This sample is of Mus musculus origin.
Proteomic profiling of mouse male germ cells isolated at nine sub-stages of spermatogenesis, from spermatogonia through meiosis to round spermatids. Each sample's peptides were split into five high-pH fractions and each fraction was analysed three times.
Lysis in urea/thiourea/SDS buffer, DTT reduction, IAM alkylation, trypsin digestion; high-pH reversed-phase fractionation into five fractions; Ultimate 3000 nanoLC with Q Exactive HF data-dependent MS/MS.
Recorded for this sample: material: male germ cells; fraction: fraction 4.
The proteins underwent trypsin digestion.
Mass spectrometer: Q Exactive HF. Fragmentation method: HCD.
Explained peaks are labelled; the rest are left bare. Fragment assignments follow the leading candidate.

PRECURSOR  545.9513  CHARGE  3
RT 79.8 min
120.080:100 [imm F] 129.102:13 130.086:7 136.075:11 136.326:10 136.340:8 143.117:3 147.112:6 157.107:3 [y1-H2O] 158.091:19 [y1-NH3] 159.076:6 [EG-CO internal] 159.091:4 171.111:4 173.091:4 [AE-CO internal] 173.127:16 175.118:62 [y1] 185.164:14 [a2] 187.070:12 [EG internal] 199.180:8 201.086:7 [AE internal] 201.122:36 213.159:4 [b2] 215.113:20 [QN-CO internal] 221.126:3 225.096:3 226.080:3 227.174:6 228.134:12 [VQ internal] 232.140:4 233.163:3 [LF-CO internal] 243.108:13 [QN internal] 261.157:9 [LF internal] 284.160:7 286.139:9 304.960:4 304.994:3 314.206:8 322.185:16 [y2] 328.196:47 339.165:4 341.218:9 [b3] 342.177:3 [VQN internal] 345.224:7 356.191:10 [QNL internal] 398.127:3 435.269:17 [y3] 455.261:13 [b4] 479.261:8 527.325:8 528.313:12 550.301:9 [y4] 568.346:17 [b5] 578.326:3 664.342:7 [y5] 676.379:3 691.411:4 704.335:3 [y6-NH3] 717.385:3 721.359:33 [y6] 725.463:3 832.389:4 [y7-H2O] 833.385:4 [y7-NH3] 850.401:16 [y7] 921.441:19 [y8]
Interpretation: LVQNLFAEGNDLFR
Estimated confidence: 99%
Not ruled out: n/a
Mass error: -5.9 ppm
Explained intensity: 62%
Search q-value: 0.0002
Protein: Zinc finger CCCH type containing 7B (Zc3h7b, F8VPP8)
Protein positions: 35-48
Precursor neutral mass: 1634.832 Da
Stretches of unproven order: L1-V2